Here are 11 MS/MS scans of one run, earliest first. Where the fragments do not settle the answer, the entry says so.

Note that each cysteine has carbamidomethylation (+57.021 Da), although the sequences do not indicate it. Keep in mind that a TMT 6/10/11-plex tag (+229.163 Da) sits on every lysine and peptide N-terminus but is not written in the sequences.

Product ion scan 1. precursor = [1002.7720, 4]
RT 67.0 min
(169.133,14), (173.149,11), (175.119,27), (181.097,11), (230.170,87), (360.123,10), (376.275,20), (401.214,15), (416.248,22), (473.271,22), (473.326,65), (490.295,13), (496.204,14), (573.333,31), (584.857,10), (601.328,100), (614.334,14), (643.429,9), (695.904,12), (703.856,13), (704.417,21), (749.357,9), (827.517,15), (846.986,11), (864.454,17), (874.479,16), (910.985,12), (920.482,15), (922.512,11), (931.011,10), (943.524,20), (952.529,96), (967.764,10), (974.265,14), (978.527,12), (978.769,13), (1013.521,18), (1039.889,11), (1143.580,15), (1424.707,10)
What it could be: {"WGQPPS(ph)PTPVPRPPDADPNTPSPKPLEGRPER": "75%", "WGQPPSPT(ph)PVPRPPDADPNTPSPKPLEGRPER": "15%"}
The doubt is over which residue is modified.
Source protein: Chromodomain-helicase-DNA-binding protein 4 (CHD4, Q14839)
Assigned peaks, taking the likeliest candidate: b3 at 601.33; y15^2 at 952.53; tag ion at 230.17; a3 at 573.33; y1 at 175.12; b1 at 416.25; b2 at 473.27; y10^2 at 704.42; y15-H2O^2 at 943.52; b6-H3PO4 at 864.45; y3 at 401.21; y5 at 614.33; int. PPDAD at 496.20; y10-NH3^2 at 695.90; b15-H3PO4^2 at 910.99; y13^2 at 846.99

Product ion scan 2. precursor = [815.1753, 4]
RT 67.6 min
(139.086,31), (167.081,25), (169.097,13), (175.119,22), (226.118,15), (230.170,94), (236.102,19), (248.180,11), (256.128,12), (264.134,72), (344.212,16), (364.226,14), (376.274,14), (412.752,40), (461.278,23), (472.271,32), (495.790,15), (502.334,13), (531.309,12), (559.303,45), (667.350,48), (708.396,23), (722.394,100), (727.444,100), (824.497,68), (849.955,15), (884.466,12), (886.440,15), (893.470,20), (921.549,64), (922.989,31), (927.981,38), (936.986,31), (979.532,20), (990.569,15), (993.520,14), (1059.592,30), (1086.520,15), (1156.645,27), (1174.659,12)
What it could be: {"NQSPTEAEKPASSSLPSS(ph)PPPQLLTR": "98%"}
Matched intensity: 72%
Source protein: Nuclear pore complex protein Nup88 (NUP88, Q99567)
Residues the ladder does not order: P4-E6, A7-E8, P10-S12, P16-S18, P21-Q22, L23-T25
Assigned peaks: b9^2 at 722.39; y6 at 727.44; tag ion at 230.17; y7 at 824.50; y8 at 921.55; b3 at 559.30; y7^2 at 412.75; b14-H2O^2 at 927.98; b2 at 472.27; b14^2 at 936.99; y8^2 at 461.28; y1 at 175.12; b13^2 at 893.47; b1 at 344.21; b12^2 at 849.96; b8 at 1086.52; y9-H3PO4^2 at 495.79; b6 at 886.44; y9-H3PO4 at 990.57; int. PQ at 226.12; b15^2 at 993.52; y6^2 at 364.23; int. PA at 169.10; y4 at 502.33; int. PAS at 256.13; y11-H3PO4 at 1174.66; b13-H2O^2 at 884.47; a3 at 531.31

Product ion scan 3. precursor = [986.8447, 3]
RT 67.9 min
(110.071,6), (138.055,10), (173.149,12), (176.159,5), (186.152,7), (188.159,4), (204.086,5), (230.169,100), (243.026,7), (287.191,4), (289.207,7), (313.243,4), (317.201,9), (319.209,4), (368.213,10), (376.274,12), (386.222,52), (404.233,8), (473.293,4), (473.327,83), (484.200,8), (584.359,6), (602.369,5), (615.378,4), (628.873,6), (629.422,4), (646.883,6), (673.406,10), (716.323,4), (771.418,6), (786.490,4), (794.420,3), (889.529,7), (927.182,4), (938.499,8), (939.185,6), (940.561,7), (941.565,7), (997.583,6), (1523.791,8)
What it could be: {"SSPYGTLKPEEM(ox)S(ph)GPGLAEPK": "75%", "SS(ph)PYGTLKPEEM(ox)SGPGLAEPK": "15%", "SSPYGT(ph)LKPEEM(ox)SGPGLAEPK": "5%"}
The doubt is over which residue is modified.
Source protein: Protein PRRC2B (PRRC2B, Q5JSZ5)
Assigned peaks, taking the likeliest candidate: tag ion at 230.17; y2 at 473.33; b2-H2O at 386.22; y1 at 376.27; y4 at 673.41; b1 at 317.20; b2 at 404.23; y7 iso1 at 941.57; a1 at 289.21; y7 at 940.56; int. PYGTLK at 889.53; y8 at 997.58; y3-H2O at 584.36; b8^2 at 646.88; y3 at 602.37; y5 at 786.49; a3 at 473.29

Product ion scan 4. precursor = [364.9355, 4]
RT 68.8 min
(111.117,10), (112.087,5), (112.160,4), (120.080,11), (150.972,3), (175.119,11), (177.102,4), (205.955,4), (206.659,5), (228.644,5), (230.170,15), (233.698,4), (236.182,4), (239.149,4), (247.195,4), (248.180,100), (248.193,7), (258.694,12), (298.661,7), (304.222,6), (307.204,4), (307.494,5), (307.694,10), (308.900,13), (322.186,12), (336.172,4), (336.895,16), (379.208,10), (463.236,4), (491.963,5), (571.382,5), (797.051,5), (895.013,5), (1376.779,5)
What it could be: no reliable match

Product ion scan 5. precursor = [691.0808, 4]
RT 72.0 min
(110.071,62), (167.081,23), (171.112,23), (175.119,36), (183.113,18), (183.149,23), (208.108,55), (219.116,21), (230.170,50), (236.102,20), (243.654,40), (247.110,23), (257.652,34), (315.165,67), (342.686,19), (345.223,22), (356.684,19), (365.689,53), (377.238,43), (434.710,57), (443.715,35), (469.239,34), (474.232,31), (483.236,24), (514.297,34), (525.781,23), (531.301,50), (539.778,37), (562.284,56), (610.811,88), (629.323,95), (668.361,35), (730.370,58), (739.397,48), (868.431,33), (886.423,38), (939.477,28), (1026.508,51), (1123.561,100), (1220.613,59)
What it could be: {"FHDTSS(ph)PLM(ox)VTPPSAEAHWAVR": "75%", "FHDTS(ph)SPLM(ox)VTPPSAEAHWAVR": "20%"}
The doubt is over which residue is modified.
Source protein: Epidermal growth factor receptor substrate 15-like 1 (EPS15L1, Q9UBC2)
Assigned peaks, taking the likeliest candidate: y10 at 1123.56; b3 at 629.32; y11^2 at 610.81; b3^2 at 315.17; imm H at 110.07; y11 at 1220.61; b4 at 730.37; y10^2 at 562.28; b4^2 at 365.69; y9 at 1026.51; tag ion at 230.17; y4 at 531.30; y6 at 739.40; b1 at 377.24; b6-H3PO4 at 886.42; y1 at 175.12; y5 at 668.36; b6-H3PO4^2 at 443.72; b2 at 514.30; b2^2 at 257.65; y8 at 939.48; int. M(ox)V at 247.11; int. AV at 171.11; y3 at 345.22; int. M(ox)V-CO at 219.12; b4-H2O^2 at 356.68

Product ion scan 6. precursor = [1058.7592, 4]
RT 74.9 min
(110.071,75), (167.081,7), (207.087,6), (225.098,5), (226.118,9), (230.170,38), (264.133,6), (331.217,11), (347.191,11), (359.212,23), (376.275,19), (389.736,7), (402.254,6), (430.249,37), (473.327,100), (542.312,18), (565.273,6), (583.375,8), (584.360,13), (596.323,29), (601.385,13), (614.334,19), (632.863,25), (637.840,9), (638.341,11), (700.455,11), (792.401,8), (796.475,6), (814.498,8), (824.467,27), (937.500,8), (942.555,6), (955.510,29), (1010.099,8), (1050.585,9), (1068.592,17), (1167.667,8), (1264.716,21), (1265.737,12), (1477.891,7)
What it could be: {"EAPSPLMIHS(ph)PQM(ox)SQFQSLTHQS(ph)PPQQNVQPK": "50%", "EAPSPLMIHS(ph)PQM(ox)SQFQS(ph)LTHQSPPQQNVQPK": "10%", "EAPSPLMIHS(ph)PQM(ox)S(ph)QFQSLTHQSPPQQNVQPK": "10%", "EAPSPLMIHS(ph)PQM(ox)SQFQSLT(ph)HQSPPQQNVQPK": "10%"}
The doubt is over which residue is modified.
Source protein: Bromodomain-containing protein 4 (BRD4, O60885)
Assigned peaks, taking the likeliest candidate: y2 at 473.33; imm H at 110.07; tag ion at 230.17; b2 at 430.25; b4-H2O at 596.32; b7 at 955.51; b6 at 824.47; y9^2 at 632.86; b1 at 359.21; y9 at 1264.72; b4 at 614.33; y1 at 376.28; b8 at 1068.59; y3-NH3 at 584.36; y3 at 601.39; y4 at 700.46; a1 at 331.22; b10-H3PO4^2 iso1 at 638.34; b10-H3PO4^2 at 637.84; b8-H2O at 1050.59; int. PQ at 226.12; y5 at 814.50; y3-H2O at 583.38; y8 at 1167.67; b7-H2O at 937.50; a2 at 402.25; y6 at 942.56; int. PPQQN at 565.27; a6 at 796.48

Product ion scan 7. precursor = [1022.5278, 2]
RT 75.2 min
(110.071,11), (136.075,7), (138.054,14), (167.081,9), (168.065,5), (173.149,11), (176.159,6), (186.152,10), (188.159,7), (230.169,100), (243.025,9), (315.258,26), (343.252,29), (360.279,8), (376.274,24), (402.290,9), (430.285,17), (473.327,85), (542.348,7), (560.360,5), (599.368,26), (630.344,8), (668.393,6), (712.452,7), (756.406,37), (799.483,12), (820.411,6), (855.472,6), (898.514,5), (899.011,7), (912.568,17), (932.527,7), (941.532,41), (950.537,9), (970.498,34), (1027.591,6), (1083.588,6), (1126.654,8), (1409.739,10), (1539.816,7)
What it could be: {"ISM(ox)QDVDLSLGS(ph)PK": "98%"}
Matched intensity: 70%
Source protein: Neuroblast differentiation-associated protein AHNAK (AHNAK, Q09666)
Residues the ladder does not order: M3-D5, V6-S12
Assigned peaks: tag ion at 230.17; y2 at 473.33; b5-CH4SO at 756.41; b7-CH4SO at 970.50; b1 at 343.25; y4-H3PO4 at 599.37; a1 at 315.26; y1 at 376.27; y7-H3PO4 at 912.57; b2 at 430.29; y6-H3PO4 at 799.48; a2 at 402.29; y9-H3PO4 at 1126.65; y5-H3PO4 at 712.45; y3-H3PO4 at 542.35; b8-CH4SO at 1083.59; y8-H3PO4 at 1027.59; b6-CH4SO at 855.47; b5 at 820.41

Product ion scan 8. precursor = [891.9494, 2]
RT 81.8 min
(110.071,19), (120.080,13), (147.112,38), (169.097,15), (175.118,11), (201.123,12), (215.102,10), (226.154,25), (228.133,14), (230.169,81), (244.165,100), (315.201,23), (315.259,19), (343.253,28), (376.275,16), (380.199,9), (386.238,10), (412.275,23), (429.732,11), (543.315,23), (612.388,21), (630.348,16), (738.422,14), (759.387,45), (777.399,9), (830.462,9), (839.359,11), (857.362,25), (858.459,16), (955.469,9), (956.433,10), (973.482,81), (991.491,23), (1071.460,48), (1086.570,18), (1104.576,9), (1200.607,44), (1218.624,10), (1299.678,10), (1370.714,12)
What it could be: not identified

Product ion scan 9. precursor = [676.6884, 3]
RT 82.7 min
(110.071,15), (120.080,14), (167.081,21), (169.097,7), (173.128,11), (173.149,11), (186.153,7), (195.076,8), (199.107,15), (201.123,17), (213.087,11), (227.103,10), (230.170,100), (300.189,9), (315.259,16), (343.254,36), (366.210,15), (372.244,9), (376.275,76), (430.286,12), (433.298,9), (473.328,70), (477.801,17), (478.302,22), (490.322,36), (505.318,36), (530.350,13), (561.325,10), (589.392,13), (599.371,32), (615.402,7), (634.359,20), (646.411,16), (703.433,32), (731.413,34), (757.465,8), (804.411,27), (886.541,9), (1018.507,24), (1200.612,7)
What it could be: {"ISMQDVDLSLGS(ph)PK": "98%"}
Matched intensity: 48%
Source protein: Neuroblast differentiation-associated protein AHNAK (AHNAK, Q09666)
Residues the ladder does not order: Q4-D5, V6-D7, L8-S12
Assigned peaks: tag ion at 230.17; y1 at 376.28; y2 at 473.33; b1 at 343.25; y4-H3PO4 at 599.37; b5 at 804.41; b7 at 1018.51; a1 at 315.26; b2 at 430.29; b3 at 561.33; y4-H3PO4^2 at 300.19; b9-H2O at 1200.61

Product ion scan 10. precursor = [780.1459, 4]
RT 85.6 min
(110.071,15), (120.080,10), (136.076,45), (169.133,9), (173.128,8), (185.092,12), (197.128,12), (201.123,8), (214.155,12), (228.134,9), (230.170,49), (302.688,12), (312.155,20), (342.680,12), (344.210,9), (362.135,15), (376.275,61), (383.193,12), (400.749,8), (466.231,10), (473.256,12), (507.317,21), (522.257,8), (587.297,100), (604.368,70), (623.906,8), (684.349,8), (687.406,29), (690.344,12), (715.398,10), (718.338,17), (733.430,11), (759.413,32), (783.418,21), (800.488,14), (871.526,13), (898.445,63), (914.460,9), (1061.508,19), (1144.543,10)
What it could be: {"NENPVDYTVQIPPSTTYAIT(ph)PMK": "99%"}
Matched intensity: 82%
Source protein: Interleukin enhancer-binding factor 3 (ILF3, Q12906)
Residues the ladder does not order: T8-T20
Assigned peaks: b3 at 587.30; y3 at 604.37; b6 at 898.45; y1 at 376.28; tag ion at 230.17; imm Y at 136.08; y12-H3PO4^2 at 759.41; y4-H3PO4 at 687.41; b5 at 783.42; y2 at 507.32; int. PVD at 312.16; b7 at 1061.51; y5-H3PO4 at 800.49; y6-H3PO4 at 871.53; y3^2 at 302.69; int. PS at 185.09; b2 at 473.26; int. PPST at 383.19; int. PV at 197.13; b8-H2O at 1144.54; int. PV-CO at 169.13; b1 at 344.21; int. VQ at 228.13; int. TV at 201.12; y5-H3PO4^2 at 400.75; b4 at 684.35; int. TV-CO at 173.13

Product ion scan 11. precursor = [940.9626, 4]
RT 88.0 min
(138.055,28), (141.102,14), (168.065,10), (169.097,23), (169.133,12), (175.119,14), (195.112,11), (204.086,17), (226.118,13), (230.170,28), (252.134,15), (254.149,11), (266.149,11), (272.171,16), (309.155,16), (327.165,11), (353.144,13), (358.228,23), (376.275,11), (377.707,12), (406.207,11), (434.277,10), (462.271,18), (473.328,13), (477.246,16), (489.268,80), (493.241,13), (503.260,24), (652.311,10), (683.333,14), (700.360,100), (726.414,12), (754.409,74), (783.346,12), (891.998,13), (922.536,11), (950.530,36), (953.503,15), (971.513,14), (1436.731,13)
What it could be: {"GAMPPAPVPAGTPAPPGPATMMPDGTLGLT(ph)PPTTER": "30%", "GAMPPAPVPAGTPAPPGPATMMPDGT(ph)LGLTPPTTER": "25%", "GAMPPAPVPAGT(ph)PAPPGPATMMPDGTLGLTPPTTER": "5%"}
The doubt is over which residue is modified.
Assigned peaks, taking the likeliest candidate: y6 at 700.36; b3 at 489.27; b6 at 754.41; b8 at 950.53; tag ion at 230.17; b2 at 358.23; int. PA at 169.10; int. PPAPV at 462.27; y9-H3PO4 at 953.50; int. PPG at 252.13; int. PA-CO at 141.10; y1 at 175.12; y6-NH3 at 683.33; y14-H3PO4 at 1436.73; int. PAG at 226.12; a6 at 726.41; int. PPA at 266.15; int. PAGT at 327.17; a8 at 922.54; int. PP at 195.11

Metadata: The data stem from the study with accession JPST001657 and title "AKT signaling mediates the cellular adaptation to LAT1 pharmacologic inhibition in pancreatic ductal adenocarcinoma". The origin of the sample is Homo sapiens. The study asks how pancreatic cancer cells adapt to pharmacologic inhibition of the amino acid transporter LAT1. MIA PaCa-2 cells were treated with the LAT1 inhibitor JPH203, and a second experiment combined it with the AKT inhibitor MK-2206. Each experiment is one TMT-multiplexed set: the phosphoproteomics set was enriched by IMAC and run as several fractions, and the combination set was run as two runs. Proteins were cut into peptides with trypsin. Source instrument: Q Exactive.